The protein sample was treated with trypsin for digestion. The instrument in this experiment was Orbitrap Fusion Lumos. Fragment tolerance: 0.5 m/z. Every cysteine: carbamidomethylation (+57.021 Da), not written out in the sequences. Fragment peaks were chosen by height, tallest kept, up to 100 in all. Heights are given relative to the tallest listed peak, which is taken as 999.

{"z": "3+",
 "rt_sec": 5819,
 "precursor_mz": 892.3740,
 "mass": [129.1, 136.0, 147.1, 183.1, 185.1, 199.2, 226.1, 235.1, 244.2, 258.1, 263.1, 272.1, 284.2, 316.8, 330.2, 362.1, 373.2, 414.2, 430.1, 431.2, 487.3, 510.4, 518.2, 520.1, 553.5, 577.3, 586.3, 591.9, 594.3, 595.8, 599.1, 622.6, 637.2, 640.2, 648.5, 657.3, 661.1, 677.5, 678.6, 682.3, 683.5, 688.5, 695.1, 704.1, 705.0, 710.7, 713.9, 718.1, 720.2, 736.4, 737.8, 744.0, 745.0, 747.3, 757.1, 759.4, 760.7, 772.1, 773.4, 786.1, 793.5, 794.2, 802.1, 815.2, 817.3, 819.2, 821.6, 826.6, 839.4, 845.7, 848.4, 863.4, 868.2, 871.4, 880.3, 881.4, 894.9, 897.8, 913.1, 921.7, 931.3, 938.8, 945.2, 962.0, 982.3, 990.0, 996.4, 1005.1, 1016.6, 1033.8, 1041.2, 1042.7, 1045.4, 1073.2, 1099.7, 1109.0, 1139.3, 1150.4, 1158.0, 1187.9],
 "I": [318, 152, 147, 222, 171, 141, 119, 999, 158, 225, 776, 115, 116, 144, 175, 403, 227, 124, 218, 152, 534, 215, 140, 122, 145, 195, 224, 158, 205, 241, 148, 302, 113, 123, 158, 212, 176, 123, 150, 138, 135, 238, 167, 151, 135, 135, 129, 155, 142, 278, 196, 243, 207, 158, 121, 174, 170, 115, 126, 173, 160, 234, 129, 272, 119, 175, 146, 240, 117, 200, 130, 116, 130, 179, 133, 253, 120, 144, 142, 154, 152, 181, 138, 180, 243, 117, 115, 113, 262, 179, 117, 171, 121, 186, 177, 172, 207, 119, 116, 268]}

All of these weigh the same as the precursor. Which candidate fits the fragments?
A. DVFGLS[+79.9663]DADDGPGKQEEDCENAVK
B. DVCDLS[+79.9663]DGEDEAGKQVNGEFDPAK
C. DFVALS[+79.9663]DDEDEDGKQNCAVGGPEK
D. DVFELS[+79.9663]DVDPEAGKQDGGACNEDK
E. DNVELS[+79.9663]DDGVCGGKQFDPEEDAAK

C, sequence DFVALS[+79.9663]DDEDEDGKQNCAVGGPEK. Tally of matched b and y ions: 7 for A, 5 for B, 18 for C, 7 for D and 3 for E.

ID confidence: 99%
Fragment matches:
mz,ion
129.1,y1-H2O
147.1,y1
235.1,a2
258.1,y2-H2O
263.1,b2
362.1,b3
373.2,y3
430.1,y4
487.3,y5
586.3,y6
622.6,y12++
657.3,y7
931.3,y9
996.4,b18-H3PO4++
1045.4,b18++